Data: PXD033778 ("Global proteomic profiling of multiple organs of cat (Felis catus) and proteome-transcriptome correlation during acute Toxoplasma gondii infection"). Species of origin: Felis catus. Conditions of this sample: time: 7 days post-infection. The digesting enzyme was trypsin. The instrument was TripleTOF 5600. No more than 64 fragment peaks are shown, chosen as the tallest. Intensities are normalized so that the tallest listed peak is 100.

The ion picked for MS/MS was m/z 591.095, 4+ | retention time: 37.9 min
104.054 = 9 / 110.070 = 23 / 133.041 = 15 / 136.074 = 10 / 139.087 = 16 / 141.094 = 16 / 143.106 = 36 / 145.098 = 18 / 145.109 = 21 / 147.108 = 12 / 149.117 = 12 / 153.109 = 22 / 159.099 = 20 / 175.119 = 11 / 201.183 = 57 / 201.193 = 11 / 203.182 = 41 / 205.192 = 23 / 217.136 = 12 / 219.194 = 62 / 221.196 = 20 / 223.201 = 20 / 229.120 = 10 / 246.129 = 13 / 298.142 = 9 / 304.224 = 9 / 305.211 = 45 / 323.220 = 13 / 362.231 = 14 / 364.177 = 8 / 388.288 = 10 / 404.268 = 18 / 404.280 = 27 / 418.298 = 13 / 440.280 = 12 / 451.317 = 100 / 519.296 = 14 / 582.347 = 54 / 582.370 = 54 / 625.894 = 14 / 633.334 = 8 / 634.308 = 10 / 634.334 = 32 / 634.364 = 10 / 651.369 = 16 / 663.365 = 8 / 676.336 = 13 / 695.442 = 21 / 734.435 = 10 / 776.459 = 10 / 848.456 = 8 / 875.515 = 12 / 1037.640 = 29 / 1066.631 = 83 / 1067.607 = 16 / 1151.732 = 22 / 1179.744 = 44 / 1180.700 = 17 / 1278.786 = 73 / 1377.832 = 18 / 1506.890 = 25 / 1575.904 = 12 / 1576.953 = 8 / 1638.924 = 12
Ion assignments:
451.32  y1
1066.63  b4
1278.79  b6
305.21  tag ion
634.33  b3
404.28  b1
1506.89  b8
695.44  y3
133.04  immonium C(cam)
104.05  immonium M
663.37  internal-DDK(+304.21)
Rank 1: (+304.21)-VDDK(+304.21)LVVEC(+57.02)IMK(+304.21) (0.99)
Modifications: an iTRAQ 8-plex tag on the N-terminus, an iTRAQ 8-plex tag on K4, carbamidomethylation on C9 and an iTRAQ 8-plex tag on K12
Calculated monoisotopic mass: 2360.3576 Da
Matched intensity: 30%
Neutral mass: 2360.351 Da
Residues whose order the peaks leave open: L5-V6, V7-E8, I10-M11